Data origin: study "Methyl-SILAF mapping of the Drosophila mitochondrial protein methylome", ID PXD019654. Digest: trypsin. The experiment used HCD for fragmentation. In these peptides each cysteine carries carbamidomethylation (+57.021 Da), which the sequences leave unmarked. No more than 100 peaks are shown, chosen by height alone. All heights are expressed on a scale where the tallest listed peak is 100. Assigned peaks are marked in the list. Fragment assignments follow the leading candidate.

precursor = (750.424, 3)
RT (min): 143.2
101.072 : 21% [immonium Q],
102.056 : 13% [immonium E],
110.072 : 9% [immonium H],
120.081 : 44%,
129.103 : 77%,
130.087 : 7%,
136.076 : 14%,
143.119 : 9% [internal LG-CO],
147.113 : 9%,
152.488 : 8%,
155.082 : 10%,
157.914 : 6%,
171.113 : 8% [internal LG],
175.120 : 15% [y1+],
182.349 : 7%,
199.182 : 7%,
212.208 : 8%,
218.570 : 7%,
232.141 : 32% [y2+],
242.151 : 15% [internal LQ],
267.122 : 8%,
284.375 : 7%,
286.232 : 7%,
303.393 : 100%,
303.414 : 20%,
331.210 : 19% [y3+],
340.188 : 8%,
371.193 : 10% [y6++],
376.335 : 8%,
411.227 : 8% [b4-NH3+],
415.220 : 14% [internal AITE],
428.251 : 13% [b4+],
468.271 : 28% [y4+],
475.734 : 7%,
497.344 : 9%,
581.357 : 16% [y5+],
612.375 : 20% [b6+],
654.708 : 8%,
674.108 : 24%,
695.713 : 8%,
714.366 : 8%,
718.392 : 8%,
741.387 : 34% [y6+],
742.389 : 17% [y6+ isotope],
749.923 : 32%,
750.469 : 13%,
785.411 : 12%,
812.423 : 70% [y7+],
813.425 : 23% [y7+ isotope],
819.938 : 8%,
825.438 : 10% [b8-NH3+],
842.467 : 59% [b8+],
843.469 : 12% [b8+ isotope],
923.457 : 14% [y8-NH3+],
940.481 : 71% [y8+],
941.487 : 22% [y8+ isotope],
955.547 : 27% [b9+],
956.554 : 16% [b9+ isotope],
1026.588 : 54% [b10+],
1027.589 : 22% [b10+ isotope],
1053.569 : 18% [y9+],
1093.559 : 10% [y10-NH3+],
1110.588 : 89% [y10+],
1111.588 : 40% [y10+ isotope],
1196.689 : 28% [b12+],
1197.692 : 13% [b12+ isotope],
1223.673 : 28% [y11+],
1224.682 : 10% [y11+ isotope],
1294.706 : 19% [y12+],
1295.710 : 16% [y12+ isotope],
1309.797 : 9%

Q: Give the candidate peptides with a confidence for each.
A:
#1 KLADAITEIALGLQACLHVGR [99%]

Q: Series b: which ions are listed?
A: b4, b6, b8, b9, b10 and b12.

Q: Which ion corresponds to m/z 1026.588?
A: It is b10+ at m/z 1026.588: the first 10 residues (KLADAITEIA), charge 1+.